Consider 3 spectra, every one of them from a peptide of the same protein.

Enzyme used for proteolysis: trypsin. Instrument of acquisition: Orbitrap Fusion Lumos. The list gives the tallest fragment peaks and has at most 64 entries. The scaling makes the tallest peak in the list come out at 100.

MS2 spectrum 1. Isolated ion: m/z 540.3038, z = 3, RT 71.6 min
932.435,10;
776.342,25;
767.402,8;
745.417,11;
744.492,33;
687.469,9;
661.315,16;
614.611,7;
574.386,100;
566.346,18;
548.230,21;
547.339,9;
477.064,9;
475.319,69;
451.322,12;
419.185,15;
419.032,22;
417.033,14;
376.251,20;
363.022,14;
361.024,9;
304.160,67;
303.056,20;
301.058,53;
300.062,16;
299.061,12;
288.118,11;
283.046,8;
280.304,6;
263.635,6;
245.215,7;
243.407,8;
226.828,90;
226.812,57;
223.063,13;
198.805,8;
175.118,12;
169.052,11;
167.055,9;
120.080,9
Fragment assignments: b3 (574.386); b2 (475.319); y2 (304.160); b5 (744.492); y6 (776.342); y4 (548.230); b1 (376.251); y5 (661.315); y3 (419.185); y1 (175.118); y8 (932.435); b4 (687.469)
Call: [TMTpro]-AVVLGVDIEN[Deamidated]ER 99%

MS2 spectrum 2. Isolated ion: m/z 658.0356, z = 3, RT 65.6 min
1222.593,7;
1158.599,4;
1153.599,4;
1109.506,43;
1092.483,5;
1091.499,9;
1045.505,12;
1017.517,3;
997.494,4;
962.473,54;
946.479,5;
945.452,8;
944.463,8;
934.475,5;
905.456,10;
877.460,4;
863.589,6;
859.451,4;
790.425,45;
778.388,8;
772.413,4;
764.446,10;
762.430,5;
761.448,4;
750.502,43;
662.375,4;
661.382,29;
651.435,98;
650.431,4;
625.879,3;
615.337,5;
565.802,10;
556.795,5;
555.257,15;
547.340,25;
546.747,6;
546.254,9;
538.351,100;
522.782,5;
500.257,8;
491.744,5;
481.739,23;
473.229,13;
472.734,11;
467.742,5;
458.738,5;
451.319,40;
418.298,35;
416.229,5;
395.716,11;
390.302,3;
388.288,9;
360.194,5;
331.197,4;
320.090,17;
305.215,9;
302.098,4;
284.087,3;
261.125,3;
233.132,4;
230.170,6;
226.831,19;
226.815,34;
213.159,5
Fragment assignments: y2 (538.351); y3 (651.435); b6 (962.473); b4 (790.425); y4 (750.502); b7 (1109.506); y1 (451.319); b1 (418.298); b3 (661.382); b2 (547.340); int N[Deamidated]GM[Oxidation] (320.090); b7-CH4SO (1045.505); b5 (905.456); b7-H2O (1091.499); intact tag (305.215); b6-NH3 (945.452); b6-H2O (944.463); b8 (1222.593); y5 (863.589); b7-NH3 (1092.483); a4 (762.430); int IV (213.159); a6 (934.475); int M[Oxidation]IV (360.194); int M[Oxidation]I-CO (233.132); a5 (877.460); b8-CH4SO (1158.599); int EN[Deamidated]G (302.098); b4-H2O (772.413); int EN[Deamidated]G-H2O (284.087); a1 (390.302); int M[Oxidation]I (261.125)
Call: [TMTpro]-IENEN[Deamidated]GM[Oxidation]IVLSK[TMTpro] 99%

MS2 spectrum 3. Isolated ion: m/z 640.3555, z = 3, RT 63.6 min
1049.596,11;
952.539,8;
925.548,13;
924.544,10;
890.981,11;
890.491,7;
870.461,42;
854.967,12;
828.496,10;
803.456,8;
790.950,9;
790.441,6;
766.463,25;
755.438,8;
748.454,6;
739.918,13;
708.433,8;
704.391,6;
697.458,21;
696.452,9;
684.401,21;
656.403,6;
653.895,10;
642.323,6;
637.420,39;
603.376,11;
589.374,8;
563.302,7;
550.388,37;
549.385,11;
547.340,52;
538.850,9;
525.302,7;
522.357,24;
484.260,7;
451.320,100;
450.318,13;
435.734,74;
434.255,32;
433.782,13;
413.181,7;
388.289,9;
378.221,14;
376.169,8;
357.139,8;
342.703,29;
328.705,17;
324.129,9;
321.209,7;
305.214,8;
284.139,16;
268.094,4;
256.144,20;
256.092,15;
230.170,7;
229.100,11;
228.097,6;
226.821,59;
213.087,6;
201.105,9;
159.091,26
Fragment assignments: y1 (451.320); b5^2 (435.734); b2 (547.340); b5 (870.461); y3 (637.420); y2 (550.388); b1 (434.255); b3^2 (342.703); immonium W (159.091); y4 (766.463); b3 (684.401); int PW-CO (256.144); int PW (284.139); b4^2 (378.221); y6 (1049.596); int HAD (324.129); y5 (952.539); intact tag (305.214); b4 (755.438); b6^2 (484.260); int PWE (413.181); y6^2 (525.302); a3 (656.403); y4-H2O (748.454); int DP (213.087)
Call: [TMTpro]-Q[Deamidated]LHADPWESVK[TMTpro] 99%

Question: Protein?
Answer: Small ribosomal subunit protein bS1 (rpsA, Q6MP05).

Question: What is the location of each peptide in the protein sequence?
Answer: IENENGMIVLSK (109-120), QLHADPWESVK (294-304), AVVLGVDIENER (450-461).

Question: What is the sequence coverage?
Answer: 6% of the sequence (35 out of 595 residues).